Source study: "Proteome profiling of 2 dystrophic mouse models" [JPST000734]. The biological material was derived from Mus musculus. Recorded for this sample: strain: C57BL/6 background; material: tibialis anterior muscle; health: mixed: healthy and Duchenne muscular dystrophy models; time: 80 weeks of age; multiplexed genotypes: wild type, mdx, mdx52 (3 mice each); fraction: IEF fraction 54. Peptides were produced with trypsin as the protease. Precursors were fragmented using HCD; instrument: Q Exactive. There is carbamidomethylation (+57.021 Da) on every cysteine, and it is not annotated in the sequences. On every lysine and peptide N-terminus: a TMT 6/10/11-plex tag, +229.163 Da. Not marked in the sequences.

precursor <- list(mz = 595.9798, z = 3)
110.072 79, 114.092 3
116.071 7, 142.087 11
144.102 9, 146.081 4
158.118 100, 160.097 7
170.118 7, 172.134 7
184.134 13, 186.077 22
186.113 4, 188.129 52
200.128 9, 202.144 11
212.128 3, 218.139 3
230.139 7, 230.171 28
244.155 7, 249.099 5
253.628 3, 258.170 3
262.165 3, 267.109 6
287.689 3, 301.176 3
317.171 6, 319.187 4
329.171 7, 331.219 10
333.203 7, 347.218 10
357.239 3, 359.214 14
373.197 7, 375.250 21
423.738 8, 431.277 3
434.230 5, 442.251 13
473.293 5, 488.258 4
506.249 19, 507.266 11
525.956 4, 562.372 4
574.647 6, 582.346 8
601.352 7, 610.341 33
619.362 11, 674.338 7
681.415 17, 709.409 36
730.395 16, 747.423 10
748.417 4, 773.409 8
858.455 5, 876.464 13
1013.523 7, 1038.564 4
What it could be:
1) EM[+15.9949]PAVHEQKDQ (confident, 99%)
Elemental formula: C70[13C]8H126N18[15N]2O25S; Monoisotopic mass: 1784.9133 Da; Mass error: +2.4 ppm; Matched intensity: 43%; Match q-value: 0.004; Protein: Triadin (Trdn, E9Q9K5); Position in protein: 254-264; Taxon: Mus musculus; Neutral mass: 1784.918 Da; Termini: one end was not made by the enzyme; Stretches of unproven order: P3-A4, K9-Q11
Explained peaks: 110.072 is Imm-H; 230.171 is whole tag; 301.176 is y3-H2O^2; 331.219 is a1; 359.214 is b1; 442.251 is b2-CH4SO; 506.249 is b2; 507.266 is y6^2; 574.647 is prec-CH4SO^3; 601.352 is y3-H2O; 610.341 is b4-CH4SO; 619.362 is y3; 674.338 is b4; 709.409 is b5-CH4SO; 730.395 is y4-NH3; 747.423 is y4; 773.409 is b5; 858.455 is y5-H2O; 876.464 is y5; 1013.523 is y6